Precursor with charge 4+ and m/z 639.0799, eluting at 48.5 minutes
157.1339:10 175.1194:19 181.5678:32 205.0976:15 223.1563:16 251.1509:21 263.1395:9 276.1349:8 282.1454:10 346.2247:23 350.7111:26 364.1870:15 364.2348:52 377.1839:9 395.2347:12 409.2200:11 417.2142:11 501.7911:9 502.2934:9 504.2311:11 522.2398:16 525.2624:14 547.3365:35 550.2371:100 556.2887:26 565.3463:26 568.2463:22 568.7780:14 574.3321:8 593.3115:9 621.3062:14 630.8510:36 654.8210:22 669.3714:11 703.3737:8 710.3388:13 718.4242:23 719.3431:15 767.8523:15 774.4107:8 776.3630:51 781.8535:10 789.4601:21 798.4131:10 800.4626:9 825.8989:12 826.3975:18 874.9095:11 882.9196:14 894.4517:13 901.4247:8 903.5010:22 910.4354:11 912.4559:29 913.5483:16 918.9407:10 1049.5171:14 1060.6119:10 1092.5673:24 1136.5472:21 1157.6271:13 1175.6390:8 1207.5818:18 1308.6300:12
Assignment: HIIPSK(+42.01)ANVNETASHNEIFYAR
Conf.: confident, 99%
Mods: acetylation on K6; Error: +5.2 ppm; Share of listed intensity explained: 53%; Bonds covered: 17 of 21; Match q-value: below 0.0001
Matched peaks: {"y1+": 175.1194, "a2+": 223.1563, "b2+": 251.1509, "b3-H2O+": 346.2247, "b6-H2O++": 350.7111, "b3+": 364.2348, "b7++": 395.2347, "y3+": 409.2200, "b9++": 501.7911, "b9++ isotope": 502.2934, "y8++": 525.2624, "y4+": 556.2887, "y9++": 568.7780, "y11++": 654.8210, "y5+": 669.3714, "y12-H2O++": 710.3388, "b6+": 718.4242, "y12++": 719.3431, "y13-NH3++": 767.8523, "y13++": 776.3630, "b7+": 789.4601, "y6+": 798.4131, "y14++": 825.8989, "y14++ isotope": 826.3975, "y15++": 882.9196, "y7-H2O+": 894.4517, "b8+": 903.5010, "y7+": 912.4559, "y8+": 1049.5171, "y9+": 1136.5472, "y10+": 1207.5818, "y11+": 1308.6300}

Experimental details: The sample comes from Saccharomyces cerevisiae. Experimental condition: material: cells; medium: medium lacking leucine and uracil. Protein cleavage by trypsin. Instrument used: Orbitrap Eclipse. Fragmentation used: HCD.